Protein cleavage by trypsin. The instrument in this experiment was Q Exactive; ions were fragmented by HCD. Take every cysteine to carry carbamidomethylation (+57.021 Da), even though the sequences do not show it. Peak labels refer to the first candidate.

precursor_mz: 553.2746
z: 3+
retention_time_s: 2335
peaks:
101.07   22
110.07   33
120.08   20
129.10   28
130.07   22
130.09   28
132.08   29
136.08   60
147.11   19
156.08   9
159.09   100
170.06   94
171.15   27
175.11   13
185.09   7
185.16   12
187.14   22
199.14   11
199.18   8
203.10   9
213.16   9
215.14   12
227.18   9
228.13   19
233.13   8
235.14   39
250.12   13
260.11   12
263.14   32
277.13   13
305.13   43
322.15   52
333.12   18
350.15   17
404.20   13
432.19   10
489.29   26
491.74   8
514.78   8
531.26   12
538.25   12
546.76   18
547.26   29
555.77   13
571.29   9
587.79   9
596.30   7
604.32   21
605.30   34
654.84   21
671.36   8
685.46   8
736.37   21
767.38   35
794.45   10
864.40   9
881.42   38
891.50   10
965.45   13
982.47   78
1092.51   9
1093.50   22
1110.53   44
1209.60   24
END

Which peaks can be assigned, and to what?
y1 (147.11); y3 (489.29); y4 (604.32); y5 (767.38); y6 (881.42); y7 (982.47); y7^2 (491.74); y8 (1110.53); y8^2 (555.77); y9 (1209.60); y9^2 (605.30); y10^2 (654.84); y11^2 (736.37); b2 (350.15); y1-H2O (129.10); y1-NH3 (130.09); y6-NH3 (864.40); y7-NH3 (965.45); y8-H2O (1092.51); y8-NH3 (1093.50); y8-H2O^2 (546.76); y8-NH3^2 (547.26); y9-H2O^2 (596.30); a2 (322.15); int(VV-CO) (171.15); int(VV) (199.14); int(VQ) (228.13); int(YV-CO) (235.14); int(YV) (263.14); immonium Q (101.07); immonium Y (136.08); immonium W (159.09)

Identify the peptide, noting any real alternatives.
WYVVQTNYDRWK (prob. 0.99)

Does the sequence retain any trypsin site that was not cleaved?
Cleavage was missed after R10, for a total of 1.

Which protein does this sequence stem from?
Acid ceramidase (ASAH1, Q13510), residues 314 to 325.

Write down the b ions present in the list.
b2.

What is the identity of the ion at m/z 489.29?
m/z 489.29 is assigned as y3, that is, the last 3 residues (RWK), charge 1+.